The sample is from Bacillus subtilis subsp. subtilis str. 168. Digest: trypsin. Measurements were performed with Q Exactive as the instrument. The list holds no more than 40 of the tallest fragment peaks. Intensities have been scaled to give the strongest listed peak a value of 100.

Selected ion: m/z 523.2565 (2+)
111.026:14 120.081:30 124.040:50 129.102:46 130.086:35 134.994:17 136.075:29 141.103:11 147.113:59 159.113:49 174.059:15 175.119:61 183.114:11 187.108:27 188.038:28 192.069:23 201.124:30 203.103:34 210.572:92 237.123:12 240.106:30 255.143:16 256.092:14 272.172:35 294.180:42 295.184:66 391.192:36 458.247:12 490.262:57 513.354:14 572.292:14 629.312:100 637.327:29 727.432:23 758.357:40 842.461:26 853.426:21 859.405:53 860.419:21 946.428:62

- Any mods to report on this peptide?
  Modifications to report: none.

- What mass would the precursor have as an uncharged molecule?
  Evaluating 2 × (m/z − 1.00728) gives 1044.498 Da.

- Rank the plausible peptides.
  VSTEGNWPR, 99%

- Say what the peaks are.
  {"y1": 175.119, "y2": 272.172, "y3": 458.247, "y4": 572.292, "y5": 629.312, "y6": 758.357, "y7": 859.405, "y8": 946.428, "b2": 187.108, "y2-NH3": 255.143, "a2": 159.113}

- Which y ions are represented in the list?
  y1, y2, y3, y4, y5, y6, y7 and y8.

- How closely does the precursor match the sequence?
  Theoretical m/z 523.2567; mass error -0.4 ppm.

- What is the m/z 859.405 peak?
  The signal at m/z 859.405 is annotated y7: the last 7 residues (TEGNWPR), charge 1+.

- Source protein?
  6-phosphogluconolactonase (pgl, O34499), residues 287 to 295.